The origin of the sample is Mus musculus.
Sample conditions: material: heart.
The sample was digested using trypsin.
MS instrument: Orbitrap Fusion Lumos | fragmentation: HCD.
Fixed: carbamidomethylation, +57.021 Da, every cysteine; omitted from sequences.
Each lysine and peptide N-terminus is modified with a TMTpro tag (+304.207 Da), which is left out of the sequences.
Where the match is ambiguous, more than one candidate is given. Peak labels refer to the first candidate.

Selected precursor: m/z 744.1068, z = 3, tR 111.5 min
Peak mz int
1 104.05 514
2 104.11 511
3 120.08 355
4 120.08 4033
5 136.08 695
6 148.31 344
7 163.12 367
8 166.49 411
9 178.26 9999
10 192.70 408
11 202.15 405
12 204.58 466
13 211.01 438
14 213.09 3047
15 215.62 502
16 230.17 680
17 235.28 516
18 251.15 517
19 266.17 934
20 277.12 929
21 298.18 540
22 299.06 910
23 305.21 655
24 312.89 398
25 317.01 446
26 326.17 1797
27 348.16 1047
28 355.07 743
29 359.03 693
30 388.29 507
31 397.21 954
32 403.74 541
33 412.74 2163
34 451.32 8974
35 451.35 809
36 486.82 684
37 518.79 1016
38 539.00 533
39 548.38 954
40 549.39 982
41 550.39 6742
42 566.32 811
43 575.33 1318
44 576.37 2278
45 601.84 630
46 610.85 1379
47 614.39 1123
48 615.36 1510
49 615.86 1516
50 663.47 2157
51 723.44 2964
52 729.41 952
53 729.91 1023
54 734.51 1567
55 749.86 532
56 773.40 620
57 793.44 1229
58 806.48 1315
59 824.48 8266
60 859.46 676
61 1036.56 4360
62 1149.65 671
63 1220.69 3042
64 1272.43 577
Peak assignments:
451.32 → y1+
550.39 → y2+
663.47 → y3+
734.51 → y4+
576.37 → b3+
723.44 → b4+
824.48 → b5+
1036.56 → b7+
1149.65 → b8+
1220.69 → b9+
806.48 → b5-H2O+
548.38 → a3+
213.09 → PD internal
277.12 → FE internal
326.17 → PDL internal
348.16 → AFE internal
397.21 → PDLA internal
120.08 → F immonium
305.21 → whole tag
Best match: TGLFTPDLAFEAIVK (99%)
PTMs: only the fixed ones; Precursor mass error: +3.6 ppm; Share of listed intensity explained: 56%; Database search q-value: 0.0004; Order not shown by the fragments: T1-L3, P6-D7, F10-E11